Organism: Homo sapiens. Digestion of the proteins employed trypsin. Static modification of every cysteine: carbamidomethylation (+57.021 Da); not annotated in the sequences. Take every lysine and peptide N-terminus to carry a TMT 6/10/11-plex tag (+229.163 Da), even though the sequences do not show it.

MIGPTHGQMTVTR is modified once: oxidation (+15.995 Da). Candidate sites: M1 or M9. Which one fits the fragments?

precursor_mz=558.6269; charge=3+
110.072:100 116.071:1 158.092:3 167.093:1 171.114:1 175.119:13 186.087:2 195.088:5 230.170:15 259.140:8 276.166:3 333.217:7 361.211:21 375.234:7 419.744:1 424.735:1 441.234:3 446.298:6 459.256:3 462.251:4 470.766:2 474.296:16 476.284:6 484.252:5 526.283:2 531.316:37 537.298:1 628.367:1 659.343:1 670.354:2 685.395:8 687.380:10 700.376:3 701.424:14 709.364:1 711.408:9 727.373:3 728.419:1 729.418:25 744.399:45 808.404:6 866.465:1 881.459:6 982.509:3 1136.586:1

Putting the modification on M9 matches b1 at 361.211, b3 at 531.316 and b5 at 729.418; putting it on M1 does not. site: M9 | peptide: MIGPTHGQM(+15.99)TVTR.

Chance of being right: 99%
Annotation:
m/z 175.12: y1
m/z 276.17: y2
m/z 375.23: y3
m/z 476.28: y4
m/z 808.40: y7
m/z 361.21: b1
m/z 474.30: b2
m/z 531.32: b3
m/z 628.37: b4
m/z 729.42: b5
m/z 866.47: b6
m/z 462.25: b7^2
m/z 526.28: b8^2
m/z 158.09: y1-NH3
m/z 259.14: y2-NH3
m/z 459.26: y4-NH3
m/z 687.38: y6-CH4SO
m/z 744.40: y7-CH4SO
m/z 881.46: y8-CH4SO
m/z 982.51: y9-CH4SO
m/z 1136.59: y11-CH4SO
m/z 711.41: b5-H2O
m/z 424.74: b6-H2O^2
m/z 333.22: a1
m/z 446.30: a2
m/z 701.42: a5
m/z 167.09: internal-HG-CO
m/z 171.11: internal-IG
m/z 186.09: internal-GQ
m/z 195.09: internal-HG
m/z 110.07: imm. H
m/z 230.17: whole tag